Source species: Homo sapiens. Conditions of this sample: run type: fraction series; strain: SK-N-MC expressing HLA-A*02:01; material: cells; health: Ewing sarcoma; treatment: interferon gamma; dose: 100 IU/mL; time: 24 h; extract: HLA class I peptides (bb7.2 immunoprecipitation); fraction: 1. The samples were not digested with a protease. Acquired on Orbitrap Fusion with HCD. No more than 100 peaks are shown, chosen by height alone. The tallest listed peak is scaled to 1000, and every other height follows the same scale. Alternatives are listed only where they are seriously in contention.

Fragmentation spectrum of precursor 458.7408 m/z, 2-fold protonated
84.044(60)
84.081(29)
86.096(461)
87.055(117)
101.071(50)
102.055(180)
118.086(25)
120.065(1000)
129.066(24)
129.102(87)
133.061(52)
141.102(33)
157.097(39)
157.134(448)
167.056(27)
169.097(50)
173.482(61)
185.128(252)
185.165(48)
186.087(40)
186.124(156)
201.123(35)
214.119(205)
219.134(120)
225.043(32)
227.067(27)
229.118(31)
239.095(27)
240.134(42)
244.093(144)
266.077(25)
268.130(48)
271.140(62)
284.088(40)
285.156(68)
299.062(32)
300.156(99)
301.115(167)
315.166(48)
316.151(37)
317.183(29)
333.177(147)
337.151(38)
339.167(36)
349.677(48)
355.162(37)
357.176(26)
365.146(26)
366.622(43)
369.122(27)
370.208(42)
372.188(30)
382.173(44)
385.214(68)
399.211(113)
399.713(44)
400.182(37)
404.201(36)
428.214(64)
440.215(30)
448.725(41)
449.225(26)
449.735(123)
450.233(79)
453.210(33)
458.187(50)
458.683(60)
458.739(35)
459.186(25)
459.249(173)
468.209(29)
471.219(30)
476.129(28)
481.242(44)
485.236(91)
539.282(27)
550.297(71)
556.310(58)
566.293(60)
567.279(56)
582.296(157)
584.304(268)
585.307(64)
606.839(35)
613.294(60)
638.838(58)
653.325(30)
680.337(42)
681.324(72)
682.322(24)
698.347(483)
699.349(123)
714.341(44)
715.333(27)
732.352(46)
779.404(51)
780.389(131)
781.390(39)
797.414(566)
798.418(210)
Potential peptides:
1. ALDQGVNVT (very strong)
Precursor error: +1.0 ppm; Intensity explained: 75%; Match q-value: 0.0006; Organism: Homo sapiens; Observed mass: 915.467 Da
Ion assignments: y(1) (120.065); y(2) (219.134); y(3) (333.177); y(7) (732.352); b(2) (185.128); b(3) (300.156); b(4) (428.214); b(5) (485.236); b(6) (584.304); b(7) (698.347); b(8) (797.414); y(1)-H2O (102.055); y(2)-H2O (201.123); y(3)-H2O (315.166); y(3)-NH3 (316.151); y(7)-H2O (714.341); b(5)-NH3 (468.209); b(6)-H2O (566.293); b(6)-NH3 (567.279); b(7)-H2O (680.337); b(7)-NH3 (681.324); b(8)-H2O (779.404); b(8)-NH3 (780.389); a(2) (157.134); a(6) (556.310); p-H2O²⁺ (449.735); p²⁺ (458.739); GV-CO internal (129.102); GV internal (157.097); QG internal (186.087); VN-CO internal (186.124); VN internal (214.119); LD internal (229.118); DQ internal (244.093); GVN internal (271.140); QGV internal (285.156); DQG internal (301.115); LDQ internal (357.176); GVNV internal (370.208); DQGV internal (400.182); Imm-Q-NH3 (84.044); Imm-L/I (86.096); Imm-N (87.055); Imm-Q (101.071); p-H2O²⁺ 13C (450.233); b(6) 13C (585.307); b(7)-NH3 13C (682.322); b(7) 13C (699.349); b(8)-NH3 13C (781.390); b(8) 13C (798.418)